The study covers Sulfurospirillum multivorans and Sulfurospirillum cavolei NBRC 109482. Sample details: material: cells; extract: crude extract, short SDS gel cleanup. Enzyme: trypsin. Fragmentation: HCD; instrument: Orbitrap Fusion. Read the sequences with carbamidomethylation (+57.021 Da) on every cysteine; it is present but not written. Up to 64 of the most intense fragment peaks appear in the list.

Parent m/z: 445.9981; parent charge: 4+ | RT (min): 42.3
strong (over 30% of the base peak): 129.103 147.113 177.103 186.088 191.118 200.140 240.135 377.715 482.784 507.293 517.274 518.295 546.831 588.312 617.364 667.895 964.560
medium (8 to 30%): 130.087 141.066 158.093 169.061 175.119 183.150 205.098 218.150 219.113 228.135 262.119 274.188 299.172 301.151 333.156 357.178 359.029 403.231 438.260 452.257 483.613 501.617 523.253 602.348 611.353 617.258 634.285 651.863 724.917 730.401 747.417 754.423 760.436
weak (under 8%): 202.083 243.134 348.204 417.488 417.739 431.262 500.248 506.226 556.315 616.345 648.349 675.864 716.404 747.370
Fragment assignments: y1 +K (147.113), y2 +A (218.150), y4 +NV (431.262), y5 +S (518.295), y6 +V (617.364), y7 +H (754.423), y7^2 (377.715), y9 +PI (964.560), y9^2 (482.784), y10^2 +K (546.831), y11^2 +E (611.353), y12^2 +L (667.895), y13^2 +N (724.917), y13^3 (483.613), y14^2 +A (760.436), y14^3 (507.293), y15^3 +F (556.315), y15^4 (417.488), b3 +GGF (262.119), b4 +A (333.156), b13^2 (675.864), y1-18 (129.103), y1-17 (130.087), y2-18 (200.140), y11-18^2 (602.348), y13-17^2 (716.404), internal-AN-28 (158.093), internal-GF-28 (177.103), internal-AN (186.088), internal-FA-28 (191.118), internal-SN (202.083), internal-GF (205.098), internal-FA (219.113), internal-NL (228.135), internal-LE (243.134), internal-ANL (299.172), internal-VSN (301.151), internal-PIH (348.204), internal-NLE (357.178), internal-PIHVSN (648.349), y15^4 iso1 (417.739)
Matches:
- GGFANLEKPIHVSNVAK	99%
Elemental formula: C80H129N23O23
Calculated mass: 1779.9632 Da
Error: +0.1 ppm
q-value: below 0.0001
Protein's organism: Sulfurospirillum multivorans